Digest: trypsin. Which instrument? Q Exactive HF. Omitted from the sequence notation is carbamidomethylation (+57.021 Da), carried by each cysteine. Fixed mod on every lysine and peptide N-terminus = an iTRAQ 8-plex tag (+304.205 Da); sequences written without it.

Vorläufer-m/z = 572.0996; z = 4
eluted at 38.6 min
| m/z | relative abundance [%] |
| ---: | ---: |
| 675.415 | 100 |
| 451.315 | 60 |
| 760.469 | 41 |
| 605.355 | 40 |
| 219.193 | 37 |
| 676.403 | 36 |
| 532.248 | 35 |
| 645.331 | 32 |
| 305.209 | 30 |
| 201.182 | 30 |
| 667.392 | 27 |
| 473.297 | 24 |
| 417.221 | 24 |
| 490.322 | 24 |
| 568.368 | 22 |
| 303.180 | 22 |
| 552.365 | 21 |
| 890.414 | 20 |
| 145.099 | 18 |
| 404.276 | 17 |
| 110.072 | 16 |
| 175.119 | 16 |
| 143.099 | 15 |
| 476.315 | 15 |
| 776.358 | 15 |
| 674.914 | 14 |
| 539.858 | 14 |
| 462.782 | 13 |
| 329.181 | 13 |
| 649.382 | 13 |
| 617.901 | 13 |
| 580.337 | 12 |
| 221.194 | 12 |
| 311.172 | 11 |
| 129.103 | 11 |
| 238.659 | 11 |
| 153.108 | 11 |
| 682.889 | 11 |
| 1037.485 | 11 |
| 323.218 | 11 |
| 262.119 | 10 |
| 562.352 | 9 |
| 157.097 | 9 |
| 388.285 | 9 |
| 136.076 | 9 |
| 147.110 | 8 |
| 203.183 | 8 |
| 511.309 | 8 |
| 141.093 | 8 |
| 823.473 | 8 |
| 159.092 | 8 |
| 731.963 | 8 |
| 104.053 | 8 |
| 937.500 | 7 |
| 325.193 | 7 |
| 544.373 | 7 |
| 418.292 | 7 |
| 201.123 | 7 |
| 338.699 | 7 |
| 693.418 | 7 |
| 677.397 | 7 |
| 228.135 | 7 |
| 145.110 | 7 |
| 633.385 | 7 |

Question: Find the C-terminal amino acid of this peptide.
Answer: The residue is lysine (K).

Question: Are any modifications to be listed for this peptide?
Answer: Negative.

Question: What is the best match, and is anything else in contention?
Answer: KLEVGVDIGVDTK (very high, 99%)

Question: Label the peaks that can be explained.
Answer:
* 325.19 = y3-H2O++
* 451.32 = y1
* 490.32 = b3++
* 539.86 = b4++
* 552.37 = y2
* 568.37 = b5++
* 617.90 = b6++
* 649.38 = y3-H2O
* 667.39 = y3
* 675.42 = b7++
* 731.96 = b8++
* 760.47 = b9++